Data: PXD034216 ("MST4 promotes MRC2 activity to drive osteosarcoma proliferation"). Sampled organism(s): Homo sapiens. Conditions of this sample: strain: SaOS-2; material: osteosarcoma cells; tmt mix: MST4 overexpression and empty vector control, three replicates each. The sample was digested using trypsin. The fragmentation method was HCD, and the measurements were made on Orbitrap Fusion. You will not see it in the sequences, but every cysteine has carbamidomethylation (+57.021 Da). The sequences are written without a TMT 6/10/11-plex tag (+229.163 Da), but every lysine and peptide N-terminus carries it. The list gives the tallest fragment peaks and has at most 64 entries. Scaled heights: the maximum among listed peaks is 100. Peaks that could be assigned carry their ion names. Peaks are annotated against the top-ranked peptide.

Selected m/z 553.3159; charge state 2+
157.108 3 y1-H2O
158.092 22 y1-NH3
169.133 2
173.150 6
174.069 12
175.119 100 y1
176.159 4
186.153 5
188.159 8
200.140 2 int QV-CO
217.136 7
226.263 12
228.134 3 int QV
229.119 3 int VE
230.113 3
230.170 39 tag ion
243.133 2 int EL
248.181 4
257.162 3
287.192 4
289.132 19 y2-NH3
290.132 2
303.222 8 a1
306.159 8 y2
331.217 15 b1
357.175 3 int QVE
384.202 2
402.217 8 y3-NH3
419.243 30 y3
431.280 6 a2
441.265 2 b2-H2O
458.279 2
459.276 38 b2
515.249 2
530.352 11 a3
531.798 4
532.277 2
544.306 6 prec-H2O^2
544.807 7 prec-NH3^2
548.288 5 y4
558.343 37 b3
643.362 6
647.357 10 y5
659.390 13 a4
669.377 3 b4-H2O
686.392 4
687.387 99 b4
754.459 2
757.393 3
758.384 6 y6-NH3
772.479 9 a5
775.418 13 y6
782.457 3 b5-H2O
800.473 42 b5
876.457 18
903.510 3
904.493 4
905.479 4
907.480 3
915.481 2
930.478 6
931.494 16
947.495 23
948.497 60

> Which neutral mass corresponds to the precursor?
The value is 1104.617 Da, the product of (m/z − 1.00728) and 2.

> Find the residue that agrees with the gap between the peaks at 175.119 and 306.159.
The two peaks differ by 131.040; this matches methionine (M), residue mass 131.040.

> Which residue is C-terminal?
Arginine, R.

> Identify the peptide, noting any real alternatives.
TQVELMR, probability 99%

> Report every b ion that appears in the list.
b1, b2, b3, b4 and b5.

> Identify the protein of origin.
Protein regulator of cytokinesis 1 (PRC1, O43663), residues 105 to 111.

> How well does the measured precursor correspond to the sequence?
The calculated m/z is 553.3155, so the error is +0.7 ppm.